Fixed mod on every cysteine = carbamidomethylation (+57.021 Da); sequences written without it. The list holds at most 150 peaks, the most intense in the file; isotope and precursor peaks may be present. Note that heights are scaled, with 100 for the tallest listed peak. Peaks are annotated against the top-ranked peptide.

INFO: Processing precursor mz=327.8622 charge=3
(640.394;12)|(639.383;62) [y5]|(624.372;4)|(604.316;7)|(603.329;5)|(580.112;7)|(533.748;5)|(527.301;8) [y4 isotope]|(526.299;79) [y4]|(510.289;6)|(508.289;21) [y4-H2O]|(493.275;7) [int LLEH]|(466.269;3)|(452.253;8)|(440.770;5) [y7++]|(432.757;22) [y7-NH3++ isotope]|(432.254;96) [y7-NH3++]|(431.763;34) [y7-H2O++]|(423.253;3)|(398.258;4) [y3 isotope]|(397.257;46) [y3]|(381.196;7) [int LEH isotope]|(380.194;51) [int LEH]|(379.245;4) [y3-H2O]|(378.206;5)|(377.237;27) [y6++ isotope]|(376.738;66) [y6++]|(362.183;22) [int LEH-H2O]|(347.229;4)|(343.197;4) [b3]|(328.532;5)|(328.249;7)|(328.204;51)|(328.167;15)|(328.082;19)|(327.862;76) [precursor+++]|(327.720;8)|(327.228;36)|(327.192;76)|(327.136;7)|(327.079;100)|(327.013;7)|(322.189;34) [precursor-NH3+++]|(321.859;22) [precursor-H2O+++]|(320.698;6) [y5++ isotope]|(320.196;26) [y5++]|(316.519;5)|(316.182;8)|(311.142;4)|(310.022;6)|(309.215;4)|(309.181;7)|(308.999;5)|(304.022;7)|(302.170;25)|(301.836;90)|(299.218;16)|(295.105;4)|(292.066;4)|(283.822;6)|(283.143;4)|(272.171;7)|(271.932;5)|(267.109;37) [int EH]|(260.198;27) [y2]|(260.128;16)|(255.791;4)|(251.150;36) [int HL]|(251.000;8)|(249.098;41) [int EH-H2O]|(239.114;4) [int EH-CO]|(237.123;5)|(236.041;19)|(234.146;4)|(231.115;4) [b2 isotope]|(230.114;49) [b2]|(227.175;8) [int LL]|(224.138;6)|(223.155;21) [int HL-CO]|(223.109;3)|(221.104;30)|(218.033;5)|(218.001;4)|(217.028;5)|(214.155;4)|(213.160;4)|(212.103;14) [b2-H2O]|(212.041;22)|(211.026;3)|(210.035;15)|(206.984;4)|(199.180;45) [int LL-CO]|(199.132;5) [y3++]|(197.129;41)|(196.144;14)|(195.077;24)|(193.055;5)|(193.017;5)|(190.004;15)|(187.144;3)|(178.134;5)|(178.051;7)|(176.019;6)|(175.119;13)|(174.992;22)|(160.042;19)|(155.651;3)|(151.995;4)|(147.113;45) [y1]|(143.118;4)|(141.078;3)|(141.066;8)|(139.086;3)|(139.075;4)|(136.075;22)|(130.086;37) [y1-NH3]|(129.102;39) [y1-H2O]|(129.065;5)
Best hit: TQLLEHLK
Reliability: 99%
Formula: C44H76N12O13
Mass error: -0.7 ppm
Bond coverage: 7 of 7
Precursor neutral mass: 980.565 Da
Order not fixed by the main ion series: none

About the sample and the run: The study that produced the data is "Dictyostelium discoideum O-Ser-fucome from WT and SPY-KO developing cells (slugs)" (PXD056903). This one is from Dictyostelium discoideum. Anti-FOS antibody bead immunoprecipitation from CHAPS lysate, elution with methylfucoside in urea, reduction, alkylation, LysC/trypsin digestion, C18 cleanup; nanoLC 75 min gradient, Q Exactive Plus, stepped HCD, top 20. Conditions of this sample: strain: AX3; genotype: wild type; treatment: immunoprecipitation with anti-O-Ser-fucose antibody; extract: anti-FOS immunoprecipitate. Proteolytic enzyme: trypsin. Run on Q Exactive Plus, fragmented with HCD.